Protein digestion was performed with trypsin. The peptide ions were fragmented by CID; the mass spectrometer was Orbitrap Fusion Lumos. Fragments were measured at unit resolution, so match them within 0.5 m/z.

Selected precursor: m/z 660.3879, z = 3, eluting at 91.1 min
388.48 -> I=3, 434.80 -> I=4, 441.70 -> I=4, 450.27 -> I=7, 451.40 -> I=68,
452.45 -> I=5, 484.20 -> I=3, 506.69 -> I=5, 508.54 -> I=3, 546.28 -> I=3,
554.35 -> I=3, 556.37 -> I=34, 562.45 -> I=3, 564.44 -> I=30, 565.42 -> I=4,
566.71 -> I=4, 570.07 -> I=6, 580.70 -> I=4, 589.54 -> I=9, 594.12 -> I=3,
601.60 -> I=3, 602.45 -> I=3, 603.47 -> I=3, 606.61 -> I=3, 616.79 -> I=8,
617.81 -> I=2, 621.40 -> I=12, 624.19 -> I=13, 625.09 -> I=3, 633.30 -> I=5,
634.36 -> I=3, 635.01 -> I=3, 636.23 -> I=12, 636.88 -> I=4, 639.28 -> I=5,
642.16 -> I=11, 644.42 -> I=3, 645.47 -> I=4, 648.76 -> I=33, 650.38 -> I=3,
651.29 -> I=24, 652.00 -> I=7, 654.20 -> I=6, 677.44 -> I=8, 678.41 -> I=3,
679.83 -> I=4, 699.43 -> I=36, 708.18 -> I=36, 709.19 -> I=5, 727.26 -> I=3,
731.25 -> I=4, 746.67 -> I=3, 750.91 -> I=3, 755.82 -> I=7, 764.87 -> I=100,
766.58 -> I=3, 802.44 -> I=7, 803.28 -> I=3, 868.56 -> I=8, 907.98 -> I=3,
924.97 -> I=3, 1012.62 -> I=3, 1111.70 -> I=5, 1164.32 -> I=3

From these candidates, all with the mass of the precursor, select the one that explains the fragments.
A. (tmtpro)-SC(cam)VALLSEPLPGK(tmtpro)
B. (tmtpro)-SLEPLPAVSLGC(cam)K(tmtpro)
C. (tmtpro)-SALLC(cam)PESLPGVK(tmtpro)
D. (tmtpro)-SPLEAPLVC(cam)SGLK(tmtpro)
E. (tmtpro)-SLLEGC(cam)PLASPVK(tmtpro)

Selected: D, (tmtpro)-SPLEAPLVC(cam)SGLK(tmtpro). Matched b and y ions: 4 for A, 9 for B, 4 for C, 14 for D and 3 for E.

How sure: near certain, 99%
Assignments: b6 2+ (450.27); y1 (451.40); y1 iso1 (452.45); b8 2+ (556.37); y2 (564.44); y2 iso1 (565.42); y8 2+ (589.54); y3-H2O (603.47); y3 (621.40); b9 2+ (636.23); b11-H2O 2+ (699.43); b11 2+ (708.18); b12 2+ (764.87); b5 (802.44); b5 iso1 (803.28); y5 (868.56); b7 (1012.62); b8 (1111.70)